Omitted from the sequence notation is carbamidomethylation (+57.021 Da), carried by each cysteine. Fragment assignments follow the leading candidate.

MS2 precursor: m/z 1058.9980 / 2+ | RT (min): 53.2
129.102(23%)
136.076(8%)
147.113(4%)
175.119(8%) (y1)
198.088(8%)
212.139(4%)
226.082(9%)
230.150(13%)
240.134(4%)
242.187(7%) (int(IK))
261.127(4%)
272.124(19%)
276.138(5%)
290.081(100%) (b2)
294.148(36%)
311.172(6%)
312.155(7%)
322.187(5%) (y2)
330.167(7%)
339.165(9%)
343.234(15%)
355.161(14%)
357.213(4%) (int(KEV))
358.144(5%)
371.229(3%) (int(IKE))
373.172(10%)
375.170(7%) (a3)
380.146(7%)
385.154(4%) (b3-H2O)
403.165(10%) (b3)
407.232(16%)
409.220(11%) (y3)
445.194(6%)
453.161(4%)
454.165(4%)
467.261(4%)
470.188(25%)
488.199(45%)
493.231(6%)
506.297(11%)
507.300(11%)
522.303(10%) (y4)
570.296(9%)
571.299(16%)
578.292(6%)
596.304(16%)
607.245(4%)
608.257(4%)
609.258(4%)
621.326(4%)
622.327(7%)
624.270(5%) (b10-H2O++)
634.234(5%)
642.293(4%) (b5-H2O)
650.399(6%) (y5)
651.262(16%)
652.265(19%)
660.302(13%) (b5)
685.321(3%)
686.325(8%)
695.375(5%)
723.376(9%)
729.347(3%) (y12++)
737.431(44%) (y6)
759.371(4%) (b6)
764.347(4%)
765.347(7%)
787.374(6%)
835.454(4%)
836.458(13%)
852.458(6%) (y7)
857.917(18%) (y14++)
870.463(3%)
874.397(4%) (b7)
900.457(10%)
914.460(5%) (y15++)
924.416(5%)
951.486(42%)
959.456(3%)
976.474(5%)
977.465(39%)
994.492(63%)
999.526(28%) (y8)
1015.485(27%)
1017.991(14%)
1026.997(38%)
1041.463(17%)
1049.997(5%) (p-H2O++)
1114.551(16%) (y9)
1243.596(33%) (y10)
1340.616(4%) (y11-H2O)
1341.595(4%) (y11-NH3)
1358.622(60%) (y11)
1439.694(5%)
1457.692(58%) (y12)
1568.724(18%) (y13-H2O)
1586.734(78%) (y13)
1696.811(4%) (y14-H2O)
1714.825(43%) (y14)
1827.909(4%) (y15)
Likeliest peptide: (carb)-N(deam)MIKEVDEDFDSKLSFR
Estimated confidence: 99%
Mass error: +1.5 ppm; Matched intensity: 45%; Bond coverage: 15 of 16; Protein: EF-hand domain-containing protein D2 (EFHD2, Q96C19); Protein positions: 135-151; Neutral mass: 2115.981 Da; Residues whose order the peaks leave open: N1-M2

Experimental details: Sampled organism(s): Homo sapiens. Sample details: clinical group: histologically normal; time: adult; material: natural killer cells; extract: basic reversed-phase peptide fractionation; method: basic reversed-phase fractionation, LTQ Orbitrap Elite; fraction: 13. Digestion of the proteins employed trypsin. Ions fragmented via HCD.